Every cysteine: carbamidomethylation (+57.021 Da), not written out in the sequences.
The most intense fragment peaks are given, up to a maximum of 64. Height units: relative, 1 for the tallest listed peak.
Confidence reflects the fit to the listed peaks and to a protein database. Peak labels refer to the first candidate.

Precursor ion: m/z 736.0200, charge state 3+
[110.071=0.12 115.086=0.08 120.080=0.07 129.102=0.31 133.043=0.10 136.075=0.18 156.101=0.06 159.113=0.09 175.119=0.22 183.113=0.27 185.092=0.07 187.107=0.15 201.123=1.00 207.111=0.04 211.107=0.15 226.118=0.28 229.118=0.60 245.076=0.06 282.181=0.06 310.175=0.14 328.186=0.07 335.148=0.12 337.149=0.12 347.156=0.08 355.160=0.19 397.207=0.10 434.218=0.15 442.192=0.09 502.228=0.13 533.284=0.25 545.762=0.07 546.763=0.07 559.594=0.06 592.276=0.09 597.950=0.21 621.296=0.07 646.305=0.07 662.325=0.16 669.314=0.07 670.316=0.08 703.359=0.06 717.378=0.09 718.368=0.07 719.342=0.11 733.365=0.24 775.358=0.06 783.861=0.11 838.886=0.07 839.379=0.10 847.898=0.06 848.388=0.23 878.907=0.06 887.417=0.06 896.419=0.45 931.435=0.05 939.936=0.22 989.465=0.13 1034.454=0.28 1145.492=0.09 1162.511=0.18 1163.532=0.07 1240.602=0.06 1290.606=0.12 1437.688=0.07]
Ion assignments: 175.119 y1 +R | 335.148 y2 +C | 434.218 y3 +V | 533.284 y4 +V | 662.325 y5 +E | 733.365 y6 +A | 848.388 y7 +D | 1034.454 y9 +GE | 1162.511 y10 +Q | 1290.606 y11 +K | 1437.688 y12 +F | 719.342 y12++ | 783.861 y13++ +E | 847.898 y14++ +Q | 896.419 y15++ +P | 939.936 y16++ +S | 989.465 y17++ +V | 229.118 b2 +EV | 328.186 b3 +V | 1145.492 y10-NH3 | 775.358 y13-NH3++ | 838.886 y14-H2O++ | 839.379 y14-NH3++ | 887.417 y15-H2O++ | 211.107 b2-H2O | 310.175 b3-H2O | 397.207 b4-H2O | 201.123 a2 | 159.113 int. VS-CO | 185.092 int. SP | 187.107 int. VS | 226.118 int. PQ | 245.076 int. ED | 337.149 int. PQE-H2O | 355.160 int. PQE | 442.192 int. SPQE | 502.228 int. PQEF | 120.080 imm F | 133.043 imm C(cam)
Candidate: EVVSPQEFKQGEDAEVVCR, confident
Theoretical neutral mass: 2205.0372 Da
Explained intensity: 74%
From protein: Neural cell adhesion molecule 2 (NCAM2, O15394)
Location: 119-137
Taxon: Homo sapiens
Precursor neutral mass: 2205.038 Da
Order taken from the database: E1-V2, G11-E12

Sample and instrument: Sample: Homo sapiens. The sample: material: urine; clinical group: healthy; extract: protein fraction (ultrafiltration retentate, digested); fraction: fraction 6; method: LC-MS/MS, Q Exactive. Fragmentation type: HCD.